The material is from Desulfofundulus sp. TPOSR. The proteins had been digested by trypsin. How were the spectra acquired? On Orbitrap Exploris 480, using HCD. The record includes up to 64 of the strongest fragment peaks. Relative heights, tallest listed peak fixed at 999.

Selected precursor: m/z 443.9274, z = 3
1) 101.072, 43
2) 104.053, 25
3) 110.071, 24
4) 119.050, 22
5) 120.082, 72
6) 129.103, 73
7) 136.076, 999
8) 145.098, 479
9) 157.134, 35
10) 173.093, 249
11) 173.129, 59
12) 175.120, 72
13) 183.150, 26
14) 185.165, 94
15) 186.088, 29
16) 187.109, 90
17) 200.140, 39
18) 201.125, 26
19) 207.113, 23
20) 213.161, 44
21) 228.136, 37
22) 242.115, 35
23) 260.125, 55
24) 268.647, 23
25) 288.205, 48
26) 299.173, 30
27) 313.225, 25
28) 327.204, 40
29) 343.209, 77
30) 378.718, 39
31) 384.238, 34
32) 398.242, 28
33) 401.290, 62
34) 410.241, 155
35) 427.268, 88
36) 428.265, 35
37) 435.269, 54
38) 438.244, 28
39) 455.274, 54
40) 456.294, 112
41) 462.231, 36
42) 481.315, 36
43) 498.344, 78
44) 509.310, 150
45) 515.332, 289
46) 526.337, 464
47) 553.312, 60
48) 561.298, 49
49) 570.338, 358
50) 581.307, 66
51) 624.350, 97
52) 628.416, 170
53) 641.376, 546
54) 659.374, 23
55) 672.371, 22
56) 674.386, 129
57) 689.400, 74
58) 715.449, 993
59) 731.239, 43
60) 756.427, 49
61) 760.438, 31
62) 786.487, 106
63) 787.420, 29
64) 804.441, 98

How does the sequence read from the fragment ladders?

Precursor m/z = 443.9274, charge = 3+, neutral mass = 1328.760 Da.

y ions in order from the C-terminus, measured from water plus a proton (19.018):
y2 187.109: +168.091 = a gap that may be A + P (this step gives no order)
y3 343.209: +156.100 = R
y4 456.294: +113.085 = L/I
y5 570.338: +114.044 = N
y6 641.376: +71.038 = A
y7 804.441: +163.065 = Y
Spacing between the final y ion and MH+: 525.33 = an unassigned stretch

We read the b series from the N-terminus, starting from a proton (1.007):
b2 200.140: +199.133 = a gap that may be A + K (this step gives no order)
b3 313.225: +113.085 = L/I
b4 427.268: +114.043 = N
b5 526.337: +99.069 = V
b6 689.400: +163.063 = Y
b7 760.438: +71.038 = A

Sequence with mass gaps: [gap 199.133]LNVYANLR[gap 168.091]. I and L are not distinguished.

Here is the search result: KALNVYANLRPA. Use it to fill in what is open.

199.133: KA, 199.132 by calculation
168.091: PA, 168.090 by calculation
The whole peptide comes to 1328.756 Da, against 1328.760 measured.

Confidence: 99%
Marked peaks:
136.08	immonium Y
186.09	int(AN)
187.11	y2
200.14	b2
228.14	int(LN)
299.17	int(ALN)
313.23	b3
327.20	int(LNV)
343.21	y3
384.24	int(NLR)
398.24	int(ALNV)
410.24	b4-NH3
427.27	b4
455.27	int(ANLR)
456.29	y4
498.34	a5
509.31	b5-NH3
526.34	b5
553.31	y5-NH3
570.34	y5
624.35	y6-NH3
641.38	y6
672.37	b6-NH3
689.40	b6
760.44	b7
787.42	y7-NH3
804.44	y7